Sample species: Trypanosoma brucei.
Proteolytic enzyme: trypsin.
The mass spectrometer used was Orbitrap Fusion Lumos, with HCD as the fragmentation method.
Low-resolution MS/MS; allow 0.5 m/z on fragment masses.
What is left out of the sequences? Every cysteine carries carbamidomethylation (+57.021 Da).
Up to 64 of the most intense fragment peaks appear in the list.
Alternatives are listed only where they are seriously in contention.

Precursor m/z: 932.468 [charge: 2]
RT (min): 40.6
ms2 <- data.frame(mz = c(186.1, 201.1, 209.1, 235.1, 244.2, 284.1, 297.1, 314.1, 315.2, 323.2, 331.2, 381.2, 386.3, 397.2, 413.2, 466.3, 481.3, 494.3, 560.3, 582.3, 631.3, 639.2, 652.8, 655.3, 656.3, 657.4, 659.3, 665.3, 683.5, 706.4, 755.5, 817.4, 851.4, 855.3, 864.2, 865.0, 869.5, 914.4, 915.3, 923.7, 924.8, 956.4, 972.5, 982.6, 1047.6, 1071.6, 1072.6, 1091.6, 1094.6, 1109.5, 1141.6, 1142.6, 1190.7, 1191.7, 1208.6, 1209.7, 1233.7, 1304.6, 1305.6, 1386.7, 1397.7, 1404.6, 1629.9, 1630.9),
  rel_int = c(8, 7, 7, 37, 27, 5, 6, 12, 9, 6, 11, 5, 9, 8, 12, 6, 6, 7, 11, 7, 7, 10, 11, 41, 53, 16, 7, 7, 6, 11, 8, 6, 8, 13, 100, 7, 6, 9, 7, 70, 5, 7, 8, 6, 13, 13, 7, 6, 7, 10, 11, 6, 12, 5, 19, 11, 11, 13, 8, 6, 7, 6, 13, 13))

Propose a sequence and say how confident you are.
{"HPPDALSVYEVPNNSPK": 0.95}

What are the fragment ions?
235.1: b2, 244.2: y2, 314.1: b3-H2O or y3-NH3, 331.2: y3, 631.3: b6, 639.2: y6-NH3, 656.3: y6, 657.4: y6 M+1, 755.5: y7, 817.4: b8, 864.2: y16++, 923.7: prec-H2O++, 1047.6: y9, 1091.6: b10-H2O, 1109.5: b10, 1190.7: b11-H2O, 1191.7: b11-H2O M+1, 1208.6: b11, 1209.7: b11 M+1, 1233.7: y11, 1305.6: b12, 1629.9: y15, 1630.9: y15 M+1

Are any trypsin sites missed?
Missed cleavages: none.